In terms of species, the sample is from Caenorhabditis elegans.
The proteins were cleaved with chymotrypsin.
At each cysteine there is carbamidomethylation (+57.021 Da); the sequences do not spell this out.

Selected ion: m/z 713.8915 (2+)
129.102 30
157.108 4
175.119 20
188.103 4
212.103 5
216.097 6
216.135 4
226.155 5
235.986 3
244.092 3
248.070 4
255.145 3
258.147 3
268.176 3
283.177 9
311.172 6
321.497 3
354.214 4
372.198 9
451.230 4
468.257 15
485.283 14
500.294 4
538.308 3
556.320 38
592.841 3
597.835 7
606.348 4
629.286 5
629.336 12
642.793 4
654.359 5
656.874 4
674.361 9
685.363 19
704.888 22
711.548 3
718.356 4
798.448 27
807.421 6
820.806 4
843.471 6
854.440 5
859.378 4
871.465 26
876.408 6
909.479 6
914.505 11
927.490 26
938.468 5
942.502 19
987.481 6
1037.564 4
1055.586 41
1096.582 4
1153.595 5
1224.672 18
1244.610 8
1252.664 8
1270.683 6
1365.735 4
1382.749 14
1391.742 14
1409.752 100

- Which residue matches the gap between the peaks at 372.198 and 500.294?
  A difference of 128.096 is observed; it matches lysine (K), residue mass 128.095.

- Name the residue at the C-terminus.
  Residue: arginine (R).

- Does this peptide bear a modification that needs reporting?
  Nope.

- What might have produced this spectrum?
  NTRKEIEAPGGVR
Est. probability: 99%

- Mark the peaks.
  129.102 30 unknown
157.108 4 y1-H2O+
175.119 20 y1+
188.103 4 a2+
212.103 5 PGG internal
216.097 6 b2+
216.135 4 unknown
226.155 5 unknown
235.986 3 unknown
244.092 3 unknown
248.070 4 unknown
255.145 3 unknown
258.147 3 KE internal
268.176 3 unknown
283.177 9 unknown
311.172 6 PGGV internal
321.497 3 unknown
354.214 4 unknown
372.198 9 b3+
451.230 4 unknown
468.257 15 y5-NH3+
485.283 14 y5+
500.294 4 b4+
538.308 3 unknown
556.320 38 y6+
592.841 3 unknown
597.835 7 y11-NH3++
606.348 4 y11++
629.286 5 unknown
629.336 12 b5+
642.793 4 unknown
654.359 5 unknown
656.874 4 y12++
674.361 9 unknown
685.363 19 y7+
704.888 22 prec-H2O++
711.548 3 unknown
718.356 4 unknown
798.448 27 y8+
807.421 6 unknown
820.806 4 unknown
843.471 6 a7+
854.440 5 b7-NH3+
859.378 4 unknown
871.465 26 b7+
876.408 6 unknown
909.479 6 y9-H2O+
914.505 11 a8+
927.490 26 y9+
938.468 5 unknown
942.502 19 b8+
987.481 6 unknown
1037.564 4 unknown
1055.586 41 y10+
1096.582 4 b10+
1153.595 5 b11+
1224.672 18 a12+
1244.610 8 unknown
1252.664 8 b12+
1270.683 6 unknown
1365.735 4 unknown
1382.749 14 unknown
1391.742 14 unknown
1409.752 100 unknown

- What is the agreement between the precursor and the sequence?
  Error in ppm: -0.3 (calculated m/z 713.8917).

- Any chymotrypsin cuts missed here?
  It has none.

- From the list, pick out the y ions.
  y1, y5, y6, y7, y8, y9, y10, y11 and y12.

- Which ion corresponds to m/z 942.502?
  The peak at m/z 942.502 is assigned to b8+, which represents the first 8 residues (NTRKEIEA), charge 1+.